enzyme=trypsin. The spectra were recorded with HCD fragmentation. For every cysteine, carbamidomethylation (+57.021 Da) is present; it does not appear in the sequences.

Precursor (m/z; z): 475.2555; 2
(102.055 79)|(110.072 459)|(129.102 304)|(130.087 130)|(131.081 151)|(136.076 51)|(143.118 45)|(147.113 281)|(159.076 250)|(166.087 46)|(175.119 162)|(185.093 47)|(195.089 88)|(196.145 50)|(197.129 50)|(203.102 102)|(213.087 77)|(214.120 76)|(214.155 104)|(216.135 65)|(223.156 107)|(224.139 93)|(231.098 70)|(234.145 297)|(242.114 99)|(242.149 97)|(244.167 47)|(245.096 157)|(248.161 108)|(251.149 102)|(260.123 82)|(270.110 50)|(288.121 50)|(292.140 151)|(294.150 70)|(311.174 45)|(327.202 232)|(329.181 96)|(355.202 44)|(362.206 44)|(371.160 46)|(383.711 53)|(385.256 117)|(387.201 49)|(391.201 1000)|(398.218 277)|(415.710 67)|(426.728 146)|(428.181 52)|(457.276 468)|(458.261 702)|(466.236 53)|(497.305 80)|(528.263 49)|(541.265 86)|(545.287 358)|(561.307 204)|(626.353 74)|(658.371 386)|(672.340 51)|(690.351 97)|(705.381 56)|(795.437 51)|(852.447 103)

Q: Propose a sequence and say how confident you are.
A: {"PGHICPLR": "99%"}

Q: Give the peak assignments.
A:
* 110.072 = imm(H)
* 658.371 = y5
* 545.287 = y4
* 398.218 = y6^2
* 175.119 = y1
* 292.140 = b3
* 426.728 = y7^2
* 385.256 = y3
* 852.447 = y7
* 795.437 = y6
* 528.263 = y4-NH3

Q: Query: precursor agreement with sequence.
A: Against the calculated m/z of 475.2555, the error is +0.1 ppm.

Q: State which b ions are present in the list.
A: b3.

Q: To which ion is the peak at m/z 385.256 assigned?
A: The signal at m/z 385.256 is annotated y3: the last 3 residues (PLR), charge 1+.

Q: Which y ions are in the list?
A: y1, y3, y4, y5, y6 and y7.